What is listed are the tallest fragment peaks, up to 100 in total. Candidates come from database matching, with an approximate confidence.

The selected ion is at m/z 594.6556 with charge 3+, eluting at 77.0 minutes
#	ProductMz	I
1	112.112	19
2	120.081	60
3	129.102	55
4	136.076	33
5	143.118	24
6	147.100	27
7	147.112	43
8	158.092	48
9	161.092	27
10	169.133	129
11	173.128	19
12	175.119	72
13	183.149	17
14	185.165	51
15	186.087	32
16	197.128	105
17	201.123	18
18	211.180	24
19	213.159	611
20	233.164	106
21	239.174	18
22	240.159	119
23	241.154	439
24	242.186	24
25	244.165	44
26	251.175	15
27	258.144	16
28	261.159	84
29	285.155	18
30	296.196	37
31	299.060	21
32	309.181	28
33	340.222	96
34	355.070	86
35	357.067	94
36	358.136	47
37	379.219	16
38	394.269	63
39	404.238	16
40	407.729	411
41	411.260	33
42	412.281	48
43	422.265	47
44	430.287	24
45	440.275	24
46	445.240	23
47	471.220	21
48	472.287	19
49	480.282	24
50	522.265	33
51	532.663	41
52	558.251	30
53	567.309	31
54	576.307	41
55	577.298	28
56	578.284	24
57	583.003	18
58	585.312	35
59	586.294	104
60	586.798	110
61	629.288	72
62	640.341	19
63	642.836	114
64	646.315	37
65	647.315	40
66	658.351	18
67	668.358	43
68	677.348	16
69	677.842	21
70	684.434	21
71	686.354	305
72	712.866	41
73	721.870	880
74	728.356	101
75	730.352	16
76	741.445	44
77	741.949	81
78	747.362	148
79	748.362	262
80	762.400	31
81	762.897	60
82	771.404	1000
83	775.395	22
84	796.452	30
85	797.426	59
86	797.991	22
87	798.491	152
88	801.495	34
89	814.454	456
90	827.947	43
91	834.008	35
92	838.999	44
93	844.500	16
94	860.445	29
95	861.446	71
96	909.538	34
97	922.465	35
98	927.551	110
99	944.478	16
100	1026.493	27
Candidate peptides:
- [+26.0157]-TLVASIQNDPSAEVRR (confidence 80%)
Measured neutral mass: 1780.945 Da
Fragment matches: 175.12 [y1], 430.29 [y3], 814.45 [y7], 407.73 [y7^2], 522.27 [y9^2], 586.29 [y10^2], 642.84 [y11^2], 686.35 [y12^2], 721.87 [y13^2], 771.40 [y14^2], 827.95 [y15^2], 241.15 [b2], 340.22 [b3], 411.26 [b4], 158.09 [y1-NH3], 797.43 [y7-NH3], 1026.49 [y9-NH3], 677.35 [y12-H2O^2], 677.84 [y12-NH3^2], 712.87 [y13-H2O^2], 762.40 [y14-H2O^2], 762.90 [y14-NH3^2], 480.28 [b5-H2O], 213.16 [a2], 173.13 [internal SI-CO], 201.12 [internal SI], 258.14 [internal VAS], 358.14 [internal QND], 471.22 [internal IQND], 640.34 [internal PSAEVR], 586.80 [y10^2 M+1]

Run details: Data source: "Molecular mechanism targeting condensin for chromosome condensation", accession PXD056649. Species of origin: Saccharomyces cerevisiae. Sample conditions: material: recombinant Sgo1 (350-590) with Ycg1 (6-932, delta 499-555)-Brn1 (384-529); treatment: BS3 crosslinking; extract: gel band, trypsin digest. For digestion, trypsin was used. Note that the instrument was Orbitrap Fusion Lumos.